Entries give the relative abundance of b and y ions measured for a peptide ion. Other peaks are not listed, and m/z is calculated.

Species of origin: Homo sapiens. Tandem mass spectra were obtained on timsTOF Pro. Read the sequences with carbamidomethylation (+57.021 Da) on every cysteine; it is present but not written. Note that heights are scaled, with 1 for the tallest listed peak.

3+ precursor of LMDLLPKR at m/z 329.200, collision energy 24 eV
[303.214 1.00] y2
[360.159 0.26] b3
[400.267 0.77] y3
[513.351 0.49] y4
[626.435 0.84] y5
[741.462 0.29] y6

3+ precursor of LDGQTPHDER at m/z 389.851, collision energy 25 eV
[286.140 0.41] b3
[304.162 1.00] y2
[419.188 0.40] y3
[556.247 0.34] y4
[653.300 0.70] y5
[754.348 0.34] y6

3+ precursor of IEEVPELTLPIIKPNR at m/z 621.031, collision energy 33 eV
[243.134 0.23] b2
[370.742 0.15] y6++
[372.177 0.59] b3
[386.215 0.23] y3
[419.269 0.17] y7++
[471.245 0.11] b4
[475.811 0.10] y8++
[514.310 0.45] y4
[526.335 0.11] y9++
[568.298 0.12] b5
[582.877 0.31] y10++
[627.394 0.31] y5
[647.398 0.08] y11++
[695.924 0.51] y12++
[697.340 0.11] b6
[740.478 0.13] y6
[745.459 0.16] y13++
[809.980 0.13] y14++
[810.424 0.05] b7
[837.531 1.00] y7
[874.501 0.08] y15++
[950.615 0.08] y8
[1051.662 0.09] y9
[1164.746 0.07] y10
[1293.789 0.09] y11
[1390.842 0.07] y12

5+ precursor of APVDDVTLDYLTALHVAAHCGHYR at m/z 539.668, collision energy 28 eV
[498.219 0.66] b5
[532.263 0.53] y4
[597.288 1.00] b6
[604.281 0.63] y10++
[660.823 0.41] y11++
[692.293 0.75] y5
[696.341 0.89] y12++
[698.336 0.83] b7
[746.865 0.86] y13++
[829.352 0.22] y6
[900.389 0.31] y7

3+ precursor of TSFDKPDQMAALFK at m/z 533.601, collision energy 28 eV
[294.181 0.79] y2
[407.265 0.37] y3
[478.302 0.63] y4
[510.763 0.57] y9++
[549.340 0.32] y5
[574.810 0.65] y10++
[632.324 0.60] y11++
[680.380 0.51] y6
[705.858 1.00] y12++
[749.374 0.71] y13++
[919.416 0.07] b8
[923.466 0.29] y8
[1020.518 0.07] y9

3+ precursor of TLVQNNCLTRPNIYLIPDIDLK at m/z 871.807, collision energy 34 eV
[260.197 0.68] y2
[314.207 0.37] b3
[350.697 1.00] y6++
[375.224 0.38] y3
[442.266 0.32] b4
[488.308 0.51] y4
[556.309 0.42] b5
[600.811 0.48] b10++
[670.352 0.37] b6
[700.388 0.79] y6
[707.403 0.56] y12++
[762.901 0.36] b13++
[785.454 0.37] y13++
[813.472 0.41] y7
[835.977 0.42] y14++
[844.433 0.55] b14++
[892.519 0.40] y15++
[900.975 0.51] b15++
[926.556 0.37] y8
[943.467 0.13] b8
[957.517 0.34] b16++
[1029.556 0.48] y17++
[1044.514 0.56] b9
[1086.578 0.88] y18++
[1089.619 0.23] y9
[1150.607 0.48] y19++
[1200.141 0.37] y20++
[1200.615 0.34] b10
[1413.799 0.12] y12